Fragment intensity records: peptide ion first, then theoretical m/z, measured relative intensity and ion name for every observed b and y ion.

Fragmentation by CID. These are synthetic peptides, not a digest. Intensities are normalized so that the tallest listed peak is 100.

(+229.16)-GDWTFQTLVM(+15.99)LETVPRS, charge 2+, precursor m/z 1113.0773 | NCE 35
359.204 21 y3+
402.219 95 b2+
458.272 17 y4+
474.745 2 y8++
524.279 10 y9++
559.320 56 y5+
580.821 19 y10++
588.298 25 b3+
688.362 24 y6+
689.346 41 b4+
768.908 2 y13++
801.446 33 y7+
819.432 2 y14++
836.414 41 b5+
912.472 5 y15++
948.482 32 y8+
964.473 60 b6+
969.985 6 y16++
1047.550 51 y9+
1060.556 98 b16++
1065.520 35 b7+
1160.634 41 y10+
1178.604 56 b8+
1261.682 24 y11+
1277.673 100 b9+
1389.741 19 y12+
1424.708 17 b10+
1536.809 22 y13+
1537.792 21 b11+
1637.857 13 y14+
1666.835 24 b12+
1767.882 8 b13+
1823.936 36 y15+
1866.951 6 b14+
1938.963 2 y16+

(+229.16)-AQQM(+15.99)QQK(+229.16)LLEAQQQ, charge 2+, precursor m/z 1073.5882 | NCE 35
403.194 2 y3+
429.266 4 b2+
474.231 3 y4+
557.324 9 b3+
603.273 2 y5+
659.371 8 b7++
704.360 2 b4+
716.357 18 y6+
772.455 31 b9++
829.441 5 y7+
832.418 5 b5+
836.976 70 b10++
872.495 34 b11++
923.488 1 y13++
936.524 52 b12++
960.477 10 b6+
1000.554 100 b13++
1186.699 12 y8+
1314.758 8 y9+
1317.735 12 b7+
1430.819 12 b8+
1442.816 5 y10+
1543.903 14 b9+
1589.852 2 y11+
1672.946 7 b10+
1717.910 2 y12+
1743.983 9 b11+
1845.969 2 y13+
1872.041 4 b12+

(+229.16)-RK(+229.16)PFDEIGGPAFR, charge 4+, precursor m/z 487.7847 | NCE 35
175.119 2 y1+
245.642 4 y4++
274.153 1 y5++
322.187 1 y2+
359.206 1 y7++
368.231 100 b5+++
372.268 2 b2++
393.224 4 y3+
411.245 27 b6+++
448.940 9 b7+++
467.947 8 b8+++
481.241 3 y9++
519.305 3 b10+++
542.984 6 b11+++
547.299 4 y5+
551.842 5 b5++
592.007 2 b12+++
604.320 14 y6+
616.364 3 b6++
672.906 3 b7++
701.416 2 b8++
717.404 3 y7+
729.927 4 b9++
813.972 4 b11++
846.447 13 y8+

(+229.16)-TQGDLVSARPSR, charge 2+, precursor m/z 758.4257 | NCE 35
331.218 5 b1+
359.204 10 y3+
443.267 4 y8++
459.276 5 b2+
515.305 1 y4+
516.298 2 b3+
579.327 16 b9++
586.342 2 y5+
593.320 2 y11++
627.854 1 b10++
631.325 100 b4+
671.370 47 b11++
673.374 6 y6+
744.409 9 b5+
772.442 2 y7+
843.477 17 b6+
885.526 53 y8+
930.509 5 b7+
1000.553 2 y9+
1001.547 5 b8+
1057.575 2 y10+
1157.648 11 b9+
1185.633 1 y11+
1341.732 6 b11+

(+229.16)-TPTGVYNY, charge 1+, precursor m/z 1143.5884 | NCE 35
331.218 8 b1+
459.187 3 y3+
529.318 7 b3+
558.256 2 y4+
586.340 23 b4+
615.277 11 y5+
685.408 57 b5+
716.325 1 y6+
813.378 100 y7+
848.472 57 b6+
962.514 67 b7+

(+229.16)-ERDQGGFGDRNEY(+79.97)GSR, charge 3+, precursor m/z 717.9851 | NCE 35
315.674 9 b3++
319.172 2 y3+
359.213 5 b1+
379.703 1 b4++
403.147 1 y6++
436.725 2 b6++
481.198 28 y7++
510.259 6 b7++
515.314 6 b2+
538.711 5 y8++
562.202 15 y4+
567.222 3 y9++
596.283 100 b9++
630.341 51 b3+
640.756 3 y10++
669.267 17 y11++
674.334 50 b10++
691.245 84 y5+
697.778 54 y12++
731.355 7 b11++
758.399 4 b4+
761.807 8 y13++
795.877 31 b12++
805.288 7 y6+
819.321 7 y14++
897.371 4 y15++
917.391 1 b13++
945.902 3 b14++
961.389 26 y7+
989.418 9 b15++
1019.511 2 b7+
1076.532 3 b8+
1191.559 12 b9+
1280.506 1 y10+
1522.607 1 y13+

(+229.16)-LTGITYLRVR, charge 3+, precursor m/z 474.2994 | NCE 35
175.119 26 y1+
272.190 6 y4++
274.187 91 y2+
343.254 6 b1+
353.722 3 y5++
404.245 9 y6++
430.288 6 y3+
444.302 12 b2+
460.787 21 y7++
489.298 6 y8++
501.323 38 b3+
539.822 12 y9++
543.373 9 y4+
574.355 100 b8++
614.407 32 b4+
623.890 44 b9++
706.436 6 y5+
715.455 18 b5+
807.484 3 y6+
878.518 6 b6+

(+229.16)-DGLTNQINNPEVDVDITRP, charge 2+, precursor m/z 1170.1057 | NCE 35
345.197 9 b1+
373.219 3 y3+
402.219 3 b2+
486.303 39 y4+
515.303 11 b3+
601.330 11 y5+
616.350 8 b4+
684.841 3 y12++
700.399 54 y6+
730.393 19 b5+
741.383 1 y13++
805.413 5 y14++
815.426 22 y7+
858.452 35 b6+
914.494 26 y8+
971.536 28 b7+
998.011 7 y18++
1043.537 7 y9+
1085.579 35 b8+
1112.574 100 b18++
1140.589 64 y10+
1199.622 50 b9+
1254.632 24 y11+
1296.675 3 b10+
1368.675 32 y12+
1425.717 20 b11+
1481.759 12 y13+
1524.786 14 b12+
1609.818 3 y14+
1639.812 47 b13+
1723.861 9 y15+
1738.881 5 b14+
1824.909 8 y16+
1853.908 20 b15+
1966.992 3 b16+
1995.014 14 y18+

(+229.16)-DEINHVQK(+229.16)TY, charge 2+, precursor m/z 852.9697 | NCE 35
345.197 40 b1+
469.251 2 b6++
474.240 50 b2+
502.790 4 y6++
533.280 2 b7++
559.811 12 y7++
587.324 31 b3+
616.353 2 y8++
640.387 37 y3+
680.875 17 y9++
701.367 52 b4+
711.909 100 b8++
762.433 74 b9++
768.445 78 y4+
838.426 56 b5+
867.514 52 y5+
937.494 50 b6+
1004.573 51 y6+
1065.553 28 b7+
1118.616 51 y7+
1231.700 29 y8+
1360.742 29 y9+

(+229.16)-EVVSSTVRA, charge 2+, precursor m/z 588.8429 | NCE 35
246.156 2 y2+
345.224 4 y3+
359.213 43 b1+
360.206 6 y7++
409.740 2 y8++
446.272 4 y4+
458.281 36 b2+
533.304 8 y5+
544.319 100 b8++
557.350 46 b3+
620.336 23 y6+
644.382 21 b4+
719.405 35 y7+
731.414 12 b5+
818.473 46 y8+
832.461 28 b6+
931.530 14 b7+

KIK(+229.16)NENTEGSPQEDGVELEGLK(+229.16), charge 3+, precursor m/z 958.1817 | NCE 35
376.276 16 y1+
459.279 1 y6++
489.360 5 y2+
529.314 6 b7++
546.381 24 y3+
593.835 12 b8++
594.837 2 y9++
599.444 1 b3+
622.346 8 b9++
659.359 1 y10++
665.862 22 b10++
675.424 17 y4+
713.487 2 b4+
714.388 6 b11++
723.388 2 y11++
771.914 9 y12++
778.418 17 b12++
788.508 23 y5+
815.430 4 y13++
842.530 19 b5+
843.941 17 y14++
900.452 100 b14++
917.551 33 y6+
928.963 21 b15++
978.497 21 b16++
1016.008 1 y17++
1016.619 5 y7+
1043.019 32 b17++
1057.620 4 b7+
1073.640 37 y8+
1099.561 17 b18++
1137.550 1 y19++
1164.082 24 b19++
1186.663 7 b8+
1188.667 13 y9+
1192.593 13 b20++
1243.684 5 b9+
1249.135 3 b21++
1317.710 5 y10+
1330.716 24 b10+
1445.769 1 y11+
1542.821 6 y12+
1555.828 1 b12+
1686.875 3 y14+
1799.897 1 b14+

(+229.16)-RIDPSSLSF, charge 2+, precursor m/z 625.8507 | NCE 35
253.118 5 y2+
386.271 4 b1+
399.737 2 b5++
443.253 11 b6++
499.355 13 b2+
543.311 64 b8++
614.382 100 b3+
637.319 37 y6+
798.467 1 b5+
885.499 3 b6+
998.583 6 b7+
1085.615 2 b8+